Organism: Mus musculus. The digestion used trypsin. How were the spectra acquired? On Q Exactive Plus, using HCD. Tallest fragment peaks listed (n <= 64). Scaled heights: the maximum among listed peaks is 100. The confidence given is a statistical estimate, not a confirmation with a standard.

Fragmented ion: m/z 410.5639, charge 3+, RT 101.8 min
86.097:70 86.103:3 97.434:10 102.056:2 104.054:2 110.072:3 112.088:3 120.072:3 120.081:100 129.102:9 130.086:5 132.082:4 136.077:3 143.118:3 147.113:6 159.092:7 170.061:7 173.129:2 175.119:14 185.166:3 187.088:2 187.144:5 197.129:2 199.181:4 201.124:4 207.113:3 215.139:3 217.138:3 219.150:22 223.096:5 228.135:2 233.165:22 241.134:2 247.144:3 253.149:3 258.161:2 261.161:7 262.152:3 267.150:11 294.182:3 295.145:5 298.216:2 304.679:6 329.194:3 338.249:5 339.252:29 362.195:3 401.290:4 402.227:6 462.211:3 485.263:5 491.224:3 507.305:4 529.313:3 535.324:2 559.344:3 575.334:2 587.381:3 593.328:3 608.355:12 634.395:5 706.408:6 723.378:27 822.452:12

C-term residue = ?
Residue: arginine (R).

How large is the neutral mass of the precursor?
1228.670 Da, i.e. (m/z − 1.00728) × 3.

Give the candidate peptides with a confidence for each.
LFFVDTGFKR
Conf.: 0.99

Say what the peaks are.
imm(F) 120.081
imm(L/I) 86.097
b(6) 723.378
a(2) 233.165
internal FV-CO 219.150
y(1) 175.119
y(7) 822.452
y(5) 608.355
internal FF-CO 267.150
b(2) 261.161
y(5)++ 304.679
internal FF 295.145
y(8)++ 485.263
b(4) 507.305
y(6)++ 362.195
internal FV 247.144
imm(R-NH3) 112.088

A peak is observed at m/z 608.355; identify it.
The m/z 608.355 peak is y(5), meaning the last 5 residues (TGFKR), charge 1+.

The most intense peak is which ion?
m/z 120.081, ion imm(F), the immonium ion of phenylalanine.

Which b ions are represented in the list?
b2, b4 and b6.

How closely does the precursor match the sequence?
Theoretical m/z = 410.5608, thus error = +7.7 ppm.